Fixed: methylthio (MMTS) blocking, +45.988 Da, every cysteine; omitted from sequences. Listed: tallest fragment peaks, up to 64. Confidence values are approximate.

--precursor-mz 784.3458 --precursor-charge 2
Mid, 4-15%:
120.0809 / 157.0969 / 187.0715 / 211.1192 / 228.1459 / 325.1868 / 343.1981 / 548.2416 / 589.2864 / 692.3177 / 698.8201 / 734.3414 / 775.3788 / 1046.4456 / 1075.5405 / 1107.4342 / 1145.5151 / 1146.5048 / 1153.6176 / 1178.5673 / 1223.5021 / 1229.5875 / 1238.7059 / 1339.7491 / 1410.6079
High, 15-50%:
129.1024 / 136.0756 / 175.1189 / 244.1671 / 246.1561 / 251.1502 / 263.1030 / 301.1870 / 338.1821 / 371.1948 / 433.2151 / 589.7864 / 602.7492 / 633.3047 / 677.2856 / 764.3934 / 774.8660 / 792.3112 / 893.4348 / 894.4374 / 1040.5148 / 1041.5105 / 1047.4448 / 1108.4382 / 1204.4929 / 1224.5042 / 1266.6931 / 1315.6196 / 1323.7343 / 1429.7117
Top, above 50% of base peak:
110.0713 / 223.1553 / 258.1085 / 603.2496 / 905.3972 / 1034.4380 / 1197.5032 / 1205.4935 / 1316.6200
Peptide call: ADALYELDEDGNSR
Certainty: 99%
Mods: none | Molecular formula: C64H98N18O28 | Calculated mass: 1566.6798 Da | Matched intensity: 26% | Cleavages seen: 10 of 13 | Neutral mass: 1566.677 Da
Marked peaks:
| m/z | ion |
|---|---|
| 1197.5032 | y_10 |
| 1034.4380 | y_9 |
| 258.1085 | b_3 |
| 905.3972 | y_8 |
| 792.3112 | y_7 |
| 175.1189 | y_1 |
| 677.2856 | y_6 |
| 136.0756 | imm. Y |
| 371.1948 | b_4 |
| 433.2151 | y_4 |
| 343.1981 | a_4 |
| 187.0715 | b_2 |
| 548.2416 | y_5 |

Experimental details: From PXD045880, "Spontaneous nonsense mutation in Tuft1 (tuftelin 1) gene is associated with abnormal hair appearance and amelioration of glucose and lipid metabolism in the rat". The sample derives from Rattus norvegicus. Proteolytic enzyme: trypsin. Fragmentation: HCD; instrument: Orbitrap Exploris 480.